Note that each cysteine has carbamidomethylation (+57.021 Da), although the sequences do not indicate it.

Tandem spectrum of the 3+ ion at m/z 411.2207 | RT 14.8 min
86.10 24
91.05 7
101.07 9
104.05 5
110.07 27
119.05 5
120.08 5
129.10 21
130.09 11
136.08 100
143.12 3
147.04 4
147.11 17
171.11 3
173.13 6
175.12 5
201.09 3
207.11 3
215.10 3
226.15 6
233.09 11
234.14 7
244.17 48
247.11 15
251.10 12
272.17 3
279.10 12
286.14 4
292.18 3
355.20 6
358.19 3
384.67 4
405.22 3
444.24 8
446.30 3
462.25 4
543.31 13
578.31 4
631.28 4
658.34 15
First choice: QYQSAAHLVSK, probability 90%
Mods: none
Theoretical neutral mass: 1230.6357 Da
Cleavages seen: 4 of 10
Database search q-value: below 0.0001
Measured neutral mass: 1230.640 Da
Residues whose order the peaks leave open: Q1-A6, L8-V9
What each peak is:
147.11: y(1) +K
234.14: y(2) +S
446.30: y(4) +LV
292.18: y(5)^2 +H
129.10: y(1)-H2O
130.09: y(1)-NH3
462.25: y(9)-NH3^2
631.28: b(6)-H2O
384.67: b(7)-H2O^2
101.07: a(1)
405.22: precursor-H2O^3
86.10: imm(L/I)
110.07: imm(H)
136.08: imm(Y)

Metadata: Digested with trypsin. Fragment ions were generated by HCD.